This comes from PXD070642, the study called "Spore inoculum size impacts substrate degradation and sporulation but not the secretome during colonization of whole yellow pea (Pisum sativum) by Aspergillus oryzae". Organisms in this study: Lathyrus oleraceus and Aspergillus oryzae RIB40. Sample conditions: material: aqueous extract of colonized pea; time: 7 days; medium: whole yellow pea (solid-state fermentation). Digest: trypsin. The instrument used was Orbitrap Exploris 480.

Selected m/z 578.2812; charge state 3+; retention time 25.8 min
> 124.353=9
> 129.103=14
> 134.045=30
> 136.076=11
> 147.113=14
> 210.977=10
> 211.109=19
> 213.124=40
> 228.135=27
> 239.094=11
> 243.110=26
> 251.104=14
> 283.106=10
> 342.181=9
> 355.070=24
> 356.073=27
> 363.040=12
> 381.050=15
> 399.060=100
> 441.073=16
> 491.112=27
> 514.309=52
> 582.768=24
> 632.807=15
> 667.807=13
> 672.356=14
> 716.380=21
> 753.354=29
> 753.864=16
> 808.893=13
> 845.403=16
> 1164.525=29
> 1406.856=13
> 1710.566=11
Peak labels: 147.11 -> y1 +K, 514.31 -> y4 +PNR, 716.38 -> y6 +SD, 845.40 -> y7 +E, 1164.53 -> y9 +TW(diox), 582.77 -> y9^2+, 667.81 -> y11^2+ +AV, 753.35 -> y13^2+ +NG, 228.14 -> b2 +VQ, 342.18 -> b3 +N, 129.10 -> y1-18, 211.11 -> b2-17, 243.11 -> NGA internal
Peptide call: VQNGAVTW(diox)ESDPNRK (90%)
Elemental formula: C72H113N23O27 | Calculated monoisotopic mass: 1731.8176 Da | Bond coverage: 8 of 14 | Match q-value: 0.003 | Residues whose order the peaks leave open: V1-Q2, A5-V6, T7-W8, S10-D11, P12-R14